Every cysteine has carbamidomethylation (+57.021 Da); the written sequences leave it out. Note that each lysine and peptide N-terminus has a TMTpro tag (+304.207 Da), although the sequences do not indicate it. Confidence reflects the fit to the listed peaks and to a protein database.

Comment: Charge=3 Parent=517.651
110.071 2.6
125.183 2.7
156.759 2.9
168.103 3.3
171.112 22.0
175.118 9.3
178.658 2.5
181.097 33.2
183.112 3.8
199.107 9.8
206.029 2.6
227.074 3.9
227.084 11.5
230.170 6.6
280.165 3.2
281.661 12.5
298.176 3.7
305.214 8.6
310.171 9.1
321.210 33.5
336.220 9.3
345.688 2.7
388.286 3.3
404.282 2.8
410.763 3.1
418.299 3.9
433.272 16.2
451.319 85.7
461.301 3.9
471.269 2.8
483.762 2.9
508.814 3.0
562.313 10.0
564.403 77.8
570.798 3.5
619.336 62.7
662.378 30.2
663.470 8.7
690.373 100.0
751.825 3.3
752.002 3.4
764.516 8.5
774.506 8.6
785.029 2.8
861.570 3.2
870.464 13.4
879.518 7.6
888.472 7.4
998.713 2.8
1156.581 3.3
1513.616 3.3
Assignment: QEGAPTVLK
ID confidence: very high, 99%
Calculated mass: 1549.9325 Da | Measured neutral mass: 1549.931 Da
Fragment annotation: 451.319 is y1 | 564.403 is y2 | 663.470 is y3 | 764.516 is y4 | 861.570 is y5 | 433.272 is b1 | 562.313 is b2 | 619.336 is b3 | 690.373 is b4 | 888.472 is b6 | 870.464 is b6-H2O | 662.378 is a4 | 171.112 is int PT-CO | 181.097 is int PT-H2O | 199.107 is int PT | 280.165 is int PTV-H2O | 298.176 is int PTV | 305.214 is intact tag

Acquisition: For digestion, trypsin was used. Data were collected on Orbitrap Exploris 480. The software merged each recognised isotope cluster into one peak at charge 1.